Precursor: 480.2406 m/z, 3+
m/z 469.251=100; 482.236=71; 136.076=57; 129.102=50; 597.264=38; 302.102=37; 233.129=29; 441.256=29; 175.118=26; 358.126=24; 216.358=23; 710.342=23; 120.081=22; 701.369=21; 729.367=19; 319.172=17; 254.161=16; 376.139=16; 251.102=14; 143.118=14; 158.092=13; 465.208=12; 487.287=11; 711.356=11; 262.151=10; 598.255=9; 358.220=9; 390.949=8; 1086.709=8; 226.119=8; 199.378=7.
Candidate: RPSQPYIDYGSR
Est. probability: 0.99
Modified residues: none; Elemental formula: C63H95N19O20; Explained intensity: 63%; Bond coverage: 8 of 11; Observed mass: 1437.700 Da; Peptide ends: one end was not made by the enzyme
Fragment assignments: {"b4": 469.251, "y4": 482.236, "immonium Y": 136.076, "y5": 597.264, "a4": 441.256, "y1": 175.118, "y6": 710.342, "a6": 701.369, "b6": 729.367, "y3": 319.172, "b2": 254.161, "y1-NH3": 158.092, "y4-NH3": 465.208, "b6-H2O": 711.356, "y2": 262.151, "internal QP": 226.119}

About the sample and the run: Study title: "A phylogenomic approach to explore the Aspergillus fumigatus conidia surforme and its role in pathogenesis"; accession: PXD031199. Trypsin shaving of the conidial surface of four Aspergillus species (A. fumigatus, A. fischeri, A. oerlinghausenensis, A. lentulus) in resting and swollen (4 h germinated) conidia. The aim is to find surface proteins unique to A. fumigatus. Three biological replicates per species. The proteins underwent trypsin digestion. What were the spectra measured on? Q Exactive HF.